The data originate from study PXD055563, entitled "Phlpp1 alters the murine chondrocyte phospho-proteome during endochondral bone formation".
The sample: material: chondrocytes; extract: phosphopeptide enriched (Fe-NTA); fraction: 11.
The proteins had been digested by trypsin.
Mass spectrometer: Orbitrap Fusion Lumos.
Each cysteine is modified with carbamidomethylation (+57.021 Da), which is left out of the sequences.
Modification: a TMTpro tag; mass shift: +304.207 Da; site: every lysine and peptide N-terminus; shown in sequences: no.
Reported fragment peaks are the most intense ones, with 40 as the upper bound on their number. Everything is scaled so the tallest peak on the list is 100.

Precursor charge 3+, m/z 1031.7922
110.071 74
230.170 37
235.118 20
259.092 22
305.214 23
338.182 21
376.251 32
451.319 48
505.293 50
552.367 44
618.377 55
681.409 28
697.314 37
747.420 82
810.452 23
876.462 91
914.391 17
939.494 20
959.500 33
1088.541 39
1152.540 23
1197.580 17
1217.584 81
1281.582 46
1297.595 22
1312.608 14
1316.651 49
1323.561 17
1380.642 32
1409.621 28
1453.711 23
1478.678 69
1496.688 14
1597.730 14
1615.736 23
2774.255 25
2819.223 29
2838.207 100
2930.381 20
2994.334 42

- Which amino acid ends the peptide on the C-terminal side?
  Lysine [K].

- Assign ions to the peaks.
  imm. H: 110.07
int. HP: 235.12
int. EE: 259.09
whole tag: 305.21
b1: 376.25
y1: 451.32
b2: 505.29
y2: 552.37
b3: 618.38
y3: 681.41
b4: 747.42
y4: 810.45
b5: 876.46
y5: 939.49
b6-CH4SO: 959.50
b7-CH4SO: 1088.54
b7: 1152.54
y7: 1197.58
b8-CH4SO: 1217.58
b8: 1281.58
y8: 1312.61
b9-CH4SO: 1316.65
b9: 1380.64
b10-CH4SO: 1453.71
y10-H3PO4: 1478.68
y11-H3PO4: 1615.74

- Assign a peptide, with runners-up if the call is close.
  AELEEM(+15.99)EEVHPS(+79.97)DEEEEETK
Conf.: very strong

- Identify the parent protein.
  Microtubule-associated protein 1A (Map1a, Q9QYR6), residues 656 to 675.